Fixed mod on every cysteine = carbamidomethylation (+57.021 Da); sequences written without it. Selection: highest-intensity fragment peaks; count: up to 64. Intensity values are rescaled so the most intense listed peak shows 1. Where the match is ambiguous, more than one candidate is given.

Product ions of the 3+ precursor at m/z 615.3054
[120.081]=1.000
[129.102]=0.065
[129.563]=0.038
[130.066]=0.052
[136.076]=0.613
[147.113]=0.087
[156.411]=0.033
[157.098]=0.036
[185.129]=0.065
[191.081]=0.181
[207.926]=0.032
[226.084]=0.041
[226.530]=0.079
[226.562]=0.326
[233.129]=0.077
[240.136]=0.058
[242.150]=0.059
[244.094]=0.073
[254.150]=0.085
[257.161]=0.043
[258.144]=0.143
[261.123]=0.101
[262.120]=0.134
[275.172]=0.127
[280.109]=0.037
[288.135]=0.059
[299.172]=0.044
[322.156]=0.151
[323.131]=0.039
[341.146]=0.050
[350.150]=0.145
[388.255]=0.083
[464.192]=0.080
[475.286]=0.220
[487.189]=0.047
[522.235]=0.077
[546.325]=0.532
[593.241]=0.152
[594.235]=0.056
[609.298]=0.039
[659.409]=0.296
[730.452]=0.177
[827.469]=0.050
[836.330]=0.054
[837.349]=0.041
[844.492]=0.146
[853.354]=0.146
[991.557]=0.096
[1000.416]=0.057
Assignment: YWNEPYFNAIASIQK, probability 50%; alternatively YWNEPYFNALASLQK, probability 50%
These differ only by I and L, which have the same mass.
Peak identities, assuming the first:
y1	147.113
y2	275.172
y3	388.255
y4	475.286
y5	546.325
y6	659.409
y7	730.452
y8	844.492
y9	991.557
b2	350.150
b3	464.192
b4	593.241
b6	853.354
b7	1000.416
y1-H2O	129.102
y2-H2O	257.161
y2-NH3	258.144
y8-NH3	827.469
b6-NH3	836.330
a2	322.156
p-H2O+++	609.298
int AI	185.129
int NE-H2O	226.084
int PY-CO	233.129
int IQ	242.150
int NE	244.094
int PY	261.123
int FN	262.120
int NAI	299.172
int NEP	341.146
int PYFN	522.235
F immonium	120.081
Y immonium	136.076

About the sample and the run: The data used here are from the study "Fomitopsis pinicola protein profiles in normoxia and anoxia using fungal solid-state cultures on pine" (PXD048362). Species of origin: Fomitopsis pinicola. Proteins were subjected to digestion with trypsin. The spectra were recorded on Orbitrap Exploris 480.